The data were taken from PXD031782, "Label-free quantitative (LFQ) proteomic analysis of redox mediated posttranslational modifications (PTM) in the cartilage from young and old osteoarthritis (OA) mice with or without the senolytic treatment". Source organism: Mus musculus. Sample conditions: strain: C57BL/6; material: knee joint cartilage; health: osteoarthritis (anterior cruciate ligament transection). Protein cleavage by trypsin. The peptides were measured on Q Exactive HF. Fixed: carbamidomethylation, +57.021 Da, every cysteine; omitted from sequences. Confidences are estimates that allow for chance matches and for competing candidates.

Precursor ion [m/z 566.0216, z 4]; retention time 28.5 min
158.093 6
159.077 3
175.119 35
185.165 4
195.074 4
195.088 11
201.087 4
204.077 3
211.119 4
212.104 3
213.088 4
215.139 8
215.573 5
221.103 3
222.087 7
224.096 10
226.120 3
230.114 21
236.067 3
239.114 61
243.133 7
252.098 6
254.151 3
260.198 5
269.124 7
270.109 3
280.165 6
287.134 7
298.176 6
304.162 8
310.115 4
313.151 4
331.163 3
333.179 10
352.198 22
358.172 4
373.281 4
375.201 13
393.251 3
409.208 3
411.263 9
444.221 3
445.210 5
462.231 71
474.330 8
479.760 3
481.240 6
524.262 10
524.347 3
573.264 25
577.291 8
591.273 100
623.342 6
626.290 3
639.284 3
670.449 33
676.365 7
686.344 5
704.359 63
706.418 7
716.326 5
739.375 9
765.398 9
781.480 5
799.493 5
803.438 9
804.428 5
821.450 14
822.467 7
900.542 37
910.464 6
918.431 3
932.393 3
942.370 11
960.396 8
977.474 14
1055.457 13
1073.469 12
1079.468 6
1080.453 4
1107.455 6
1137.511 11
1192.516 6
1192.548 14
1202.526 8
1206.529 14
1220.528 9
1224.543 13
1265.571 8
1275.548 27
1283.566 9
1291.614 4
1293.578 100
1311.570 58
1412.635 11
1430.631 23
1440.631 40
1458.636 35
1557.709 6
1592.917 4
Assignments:
175.119 → y1+ +R
304.162 → y2+ +E
375.201 → y3+ +A
462.231 → y4+ +S
591.273 → y5+ +E
704.359 → y6+ +I
239.114 → b2+ +TH
352.198 → b3+ +I
481.240 → b4+ +E
765.398 → b6+ +QR
977.474 → b8+ +PD
1137.511 → b9+ +C
1224.543 → b10+ +S
1311.570 → b11+ +S
1458.636 → b12+ +F
1557.709 → b13+ +V
158.093 → y1-NH3+
287.134 → y2-NH3+
358.172 → y3-NH3+
444.221 → y4-H2O+
445.210 → y4-NH3+
573.264 → y5-H2O+
686.344 → y6-H2O+
221.103 → b2-H2O+
1206.529 → b10-H2O+
1293.578 → b11-H2O+
1440.631 → b12-H2O+
211.119 → a2+
159.077 → SA internal
201.087 → AE internal
213.088 → PD internal
215.139 → IE-CO internal
243.133 → IE internal
Candidate sequences:
#1 THIEQRPDCSSFVIESAER: 0.99
PTMs: only the fixed ones
Chemical formula: C94H149N29O34S
Precursor error: +1.3 ppm
Share of listed intensity explained: 59%
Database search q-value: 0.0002
Observed mass: 2260.057 Da
Order not fixed by the main ion series: T1-H2, Q5-R6, P7-D8